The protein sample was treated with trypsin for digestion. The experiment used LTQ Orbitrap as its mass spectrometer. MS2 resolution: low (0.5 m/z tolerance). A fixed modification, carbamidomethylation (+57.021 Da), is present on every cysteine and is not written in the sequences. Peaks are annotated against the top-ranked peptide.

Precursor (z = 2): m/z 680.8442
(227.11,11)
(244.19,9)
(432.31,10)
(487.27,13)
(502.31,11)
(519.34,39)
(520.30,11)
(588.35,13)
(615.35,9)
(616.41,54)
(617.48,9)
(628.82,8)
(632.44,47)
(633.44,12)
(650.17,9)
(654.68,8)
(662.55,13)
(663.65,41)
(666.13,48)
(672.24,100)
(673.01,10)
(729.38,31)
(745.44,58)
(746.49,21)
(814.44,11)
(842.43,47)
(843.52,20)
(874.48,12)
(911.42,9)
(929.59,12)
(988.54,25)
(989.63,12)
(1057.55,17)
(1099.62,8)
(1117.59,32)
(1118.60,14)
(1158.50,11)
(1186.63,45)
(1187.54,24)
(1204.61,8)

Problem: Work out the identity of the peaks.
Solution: [(432.31, "y3 +QER"), (519.34, "y4 +S"), (632.44, "y5 +L"), (745.44, "y6 +I"), (874.48, "y7 +E"), (988.54, "y8 +N"), (1117.59, "y9 +E"), (244.19, "b2 +SR"), (487.27, "b4 +EN"), (616.41, "b5 +E"), (729.38, "b6 +I"), (842.43, "b7 +L"), (929.59, "b8 +S"), (1057.55, "b9 +Q"), (1186.63, "b10 +E"), (502.31, "y4-NH3"), (615.35, "y5-NH3"), (1099.62, "y9-H2O"), (227.11, "b2-NH3"), (911.42, "b8-H2O"), (588.35, "a5"), (814.44, "a7"), (672.24, "precursor-H2O²⁺"), (520.30, "y4 isotope"), (617.48, "b5 isotope"), (633.44, "y5 isotope"), (746.49, "y6 isotope"), (843.52, "b7 isotope"), (989.63, "y8 isotope"), (1118.60, "y9 isotope"), (1187.54, "b10 isotope")]

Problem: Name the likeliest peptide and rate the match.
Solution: SRENEILSQER (high)

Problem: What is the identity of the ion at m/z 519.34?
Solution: At m/z 519.34 the ion is y4, which denotes the last 4 residues (SQER), charge 1+.

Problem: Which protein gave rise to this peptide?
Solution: Structural maintenance of chromosomes protein (OsJ_37035, B9GEI0), residues 466 to 476; number of other genes with the same peptide: 2.